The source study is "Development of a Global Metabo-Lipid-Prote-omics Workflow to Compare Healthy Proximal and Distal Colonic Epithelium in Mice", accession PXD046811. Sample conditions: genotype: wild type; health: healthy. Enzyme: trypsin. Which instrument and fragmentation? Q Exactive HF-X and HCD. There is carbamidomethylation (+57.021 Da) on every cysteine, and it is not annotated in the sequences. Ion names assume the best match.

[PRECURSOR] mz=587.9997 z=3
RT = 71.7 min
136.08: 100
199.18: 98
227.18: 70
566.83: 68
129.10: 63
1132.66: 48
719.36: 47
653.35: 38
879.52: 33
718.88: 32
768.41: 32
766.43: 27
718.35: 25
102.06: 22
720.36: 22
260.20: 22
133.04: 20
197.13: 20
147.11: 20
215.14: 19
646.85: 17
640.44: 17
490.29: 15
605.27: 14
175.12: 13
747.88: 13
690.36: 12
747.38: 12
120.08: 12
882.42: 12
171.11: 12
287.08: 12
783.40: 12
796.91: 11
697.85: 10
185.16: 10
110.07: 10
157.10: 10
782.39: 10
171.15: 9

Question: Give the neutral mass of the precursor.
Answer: 1760.977 Da, where the mass equals 3 times (m/z − 1.00728).

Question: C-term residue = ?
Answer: R, arginine.

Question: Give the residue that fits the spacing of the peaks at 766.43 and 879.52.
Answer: gap=113.09; residue=leucine or isoleucine (L/I); residue mass=113.08

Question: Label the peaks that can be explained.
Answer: 175.12 y1 +R, 653.35 y5, 766.43 y6 +I, 879.52 y7 +I, 1132.66 y10 +PGV, 566.83 y10++, 646.85 y11++ +C, 690.36 y12++ +S, 718.88 y13++ +G, 768.41 y14++ +V, 227.18 b2 +LL, 199.18 a2, 129.10 internal VG-CO, 157.10 internal VG, 110.07 immonium H, 133.04 immonium C(cam)

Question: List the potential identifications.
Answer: LLVGSCPGVIINHQVR (confidence 99%)

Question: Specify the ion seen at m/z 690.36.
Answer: The signal at m/z 690.36 corresponds to y12++, namely the last 12 residues (SCPGVIINHQVR), charge 2+.

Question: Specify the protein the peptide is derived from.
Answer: Beta-1,4 N-acetylgalactosaminyltransferase 2 (B4galnt2, Q09199), residues 452 to 467.

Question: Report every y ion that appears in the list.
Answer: y1, y5, y6, y7, y10, y11, y12, y13 and y14.